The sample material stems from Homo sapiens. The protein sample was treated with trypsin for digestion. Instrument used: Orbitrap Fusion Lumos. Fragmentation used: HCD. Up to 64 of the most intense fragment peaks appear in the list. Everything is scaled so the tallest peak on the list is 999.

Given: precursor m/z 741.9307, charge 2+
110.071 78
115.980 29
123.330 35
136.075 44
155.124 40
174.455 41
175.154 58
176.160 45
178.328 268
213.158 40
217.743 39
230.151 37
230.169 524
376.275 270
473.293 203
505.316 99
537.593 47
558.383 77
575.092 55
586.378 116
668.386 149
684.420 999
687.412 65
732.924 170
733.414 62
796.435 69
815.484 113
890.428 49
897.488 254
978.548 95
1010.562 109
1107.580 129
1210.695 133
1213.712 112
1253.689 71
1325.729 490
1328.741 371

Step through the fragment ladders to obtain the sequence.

The neutral mass calculated from the precursor m/z 741.9307 and charge 2+ is 1481.847 Da.

For the y series, read from the C-terminus and start from water plus a proton (19.018):
y1 376.275: +357.257 = K(+229.16)
y2 505.316: +129.041 = E
y3 668.386: +163.070 = Y
y4 796.435: +128.049 = Q
y5 897.488: +101.053 = T
y6 1010.562: +113.074 = L/I
Delta (MH+ - last y): 472.29 = possibly D + K(+229.16) (order not shown)

b ions read from the N-terminal end; the starting point is a proton (1.007):
b2 473.293: +472.286 = possibly D + K(+229.16) (order not shown)
b3 586.378: +113.085 = L/I
b5 815.484: +229.106 = possibly Q + T (order not shown)
b6 978.548: +163.064 = Y
b7 1107.580: +129.032 = E
From the last b ion to the whole peptide (MH+ - H2O): 357.26 = K(+229.16)

These steps get as far as [472.286]LTQYEK(+229.16), leaving the gaps open. Mass does not tell L from I, so L stands for either.

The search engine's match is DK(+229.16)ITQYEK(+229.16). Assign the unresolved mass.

The gap of 472.286 is DK(+229.16), calculated 472.285.
Calculated mass 1481.850 Da; observed 1481.847 Da.

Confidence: very strong, 99%
What each peak is: y(1) 376.28, y(2) 505.32, y(3) 668.39, y(4) 796.44, y(5) 897.49, y(6) 1010.56, y(7)²⁺ 684.42, b(2) 473.29, b(3) 586.38, b(5) 815.48, b(6) 978.55, b(7) 1107.58, a(3) 558.38, parent-H2O²⁺ 732.92, parent-NH3²⁺ 733.41, imm(Y) 136.08, cleaved tag 230.17